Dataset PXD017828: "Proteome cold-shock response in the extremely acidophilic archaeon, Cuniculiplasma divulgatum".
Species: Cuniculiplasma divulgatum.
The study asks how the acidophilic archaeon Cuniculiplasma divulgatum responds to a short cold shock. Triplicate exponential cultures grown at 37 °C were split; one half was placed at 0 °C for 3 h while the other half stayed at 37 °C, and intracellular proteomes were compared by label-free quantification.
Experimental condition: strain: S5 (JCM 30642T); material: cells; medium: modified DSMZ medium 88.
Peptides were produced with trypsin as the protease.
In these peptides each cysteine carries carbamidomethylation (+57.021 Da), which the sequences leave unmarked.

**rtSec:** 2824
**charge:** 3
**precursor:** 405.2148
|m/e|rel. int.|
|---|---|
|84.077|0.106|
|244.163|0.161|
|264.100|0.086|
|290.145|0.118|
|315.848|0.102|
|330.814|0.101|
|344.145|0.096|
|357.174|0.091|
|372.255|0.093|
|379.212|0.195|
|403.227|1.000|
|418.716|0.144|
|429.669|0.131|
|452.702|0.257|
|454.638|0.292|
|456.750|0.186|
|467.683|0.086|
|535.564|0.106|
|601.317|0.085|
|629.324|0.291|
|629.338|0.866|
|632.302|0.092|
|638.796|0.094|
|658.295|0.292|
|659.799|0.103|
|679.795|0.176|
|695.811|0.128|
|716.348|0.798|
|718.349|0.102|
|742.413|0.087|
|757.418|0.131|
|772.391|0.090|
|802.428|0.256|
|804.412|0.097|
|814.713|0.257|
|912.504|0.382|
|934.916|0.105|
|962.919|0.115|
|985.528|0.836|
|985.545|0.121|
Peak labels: 629.324 -> y5, 757.418 -> y6, 379.212 -> y6^2+, 985.528 -> y8, 344.145 -> b3
Leading candidate: DIDLKEEVPR - 0.90
Mods: none | Elemental formula: C52H88N14O19 | Cleavages seen: 4 of 9 | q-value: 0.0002 | Order not shown by the fragments: D1-I2, E6-R10